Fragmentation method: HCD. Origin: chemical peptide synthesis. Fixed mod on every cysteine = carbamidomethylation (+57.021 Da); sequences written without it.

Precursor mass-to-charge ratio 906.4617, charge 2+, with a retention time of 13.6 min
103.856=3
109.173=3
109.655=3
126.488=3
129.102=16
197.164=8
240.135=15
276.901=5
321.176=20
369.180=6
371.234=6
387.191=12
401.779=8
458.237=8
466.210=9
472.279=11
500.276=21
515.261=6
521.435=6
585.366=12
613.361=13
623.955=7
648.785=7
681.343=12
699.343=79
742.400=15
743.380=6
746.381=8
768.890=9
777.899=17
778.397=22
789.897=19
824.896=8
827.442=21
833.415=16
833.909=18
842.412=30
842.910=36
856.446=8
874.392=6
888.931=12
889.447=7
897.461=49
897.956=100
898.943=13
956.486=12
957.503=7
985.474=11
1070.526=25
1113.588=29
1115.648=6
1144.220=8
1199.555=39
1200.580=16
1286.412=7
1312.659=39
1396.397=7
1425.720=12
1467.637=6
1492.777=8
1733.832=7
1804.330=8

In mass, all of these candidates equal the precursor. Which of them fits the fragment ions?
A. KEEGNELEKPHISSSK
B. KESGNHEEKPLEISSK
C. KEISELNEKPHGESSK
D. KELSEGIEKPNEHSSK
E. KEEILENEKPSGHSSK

Final answer: E, KEEILENEKPSGHSSK. b and y ions that find a matching peak: 8 for A, 6 for B, 7 for C, 8 for D and 22 for E.

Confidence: secure, 99%
Fragment matches:
897.96  prec-NH3 2+
699.34  y7
897.46  prec-H2O 2+
1199.56  y11
1312.66  y12
842.91  y15 2+ isotope
842.41  y15 2+
1113.59  b9
1070.53  y10
778.40  y14 2+ isotope
827.44  y8
500.28  b4
321.18  y3
789.90  b14 2+
833.91  y15-NH3 2+
777.90  y14 2+
833.42  b15 2+
129.10  y1-H2O
742.40  b6
240.14  b2-H2O
613.36  b5
681.34  y7-H2O
956.49  y9
1425.72  y13
387.19  b3
585.37  a5
472.28  a4
985.47  b8
768.89  y14-H2O 2+
466.21  PSGHS internal
856.45  b7
458.24  y4
746.38  b13 2+
824.90  b15-NH3 2+
515.26  y5
369.18  b3-H2O